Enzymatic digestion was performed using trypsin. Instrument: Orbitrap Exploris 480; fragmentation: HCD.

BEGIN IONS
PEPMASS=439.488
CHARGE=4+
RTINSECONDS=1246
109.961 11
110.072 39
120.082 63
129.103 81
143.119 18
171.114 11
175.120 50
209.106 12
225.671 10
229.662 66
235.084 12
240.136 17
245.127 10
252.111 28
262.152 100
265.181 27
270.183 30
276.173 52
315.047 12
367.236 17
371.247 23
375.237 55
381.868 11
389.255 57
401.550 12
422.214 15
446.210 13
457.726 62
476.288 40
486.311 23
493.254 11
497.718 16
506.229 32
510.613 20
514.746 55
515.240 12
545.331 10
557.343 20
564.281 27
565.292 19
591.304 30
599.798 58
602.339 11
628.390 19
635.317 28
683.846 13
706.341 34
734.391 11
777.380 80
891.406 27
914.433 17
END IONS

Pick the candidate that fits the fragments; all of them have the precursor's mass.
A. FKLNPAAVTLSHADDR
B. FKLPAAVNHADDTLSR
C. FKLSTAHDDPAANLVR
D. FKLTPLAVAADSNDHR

B
For the b and y ions, the match counts are 6 for A, 19 for B, 5 for C and 4 for D.

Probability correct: 99%
Fragment ions:
175.12,y1
262.15,y2
375.24,y3
476.29,y4
591.30,y5
706.34,y6
777.38,y7
914.43,y8
457.73,y8++
514.75,y9++
564.28,y10++
599.80,y11++
635.32,y12++
683.85,y13++
276.17,b2
389.26,b3
486.31,b4
557.34,b5
628.39,b6
245.13,y2-NH3
506.23,y9-NH3++
371.25,b3-H2O
143.12,internal AV-CO
171.11,internal AV
209.11,internal HA
240.14,internal PAA
252.11,internal NH
422.21,internal AVNH
110.07,H immonium
120.08,F immonium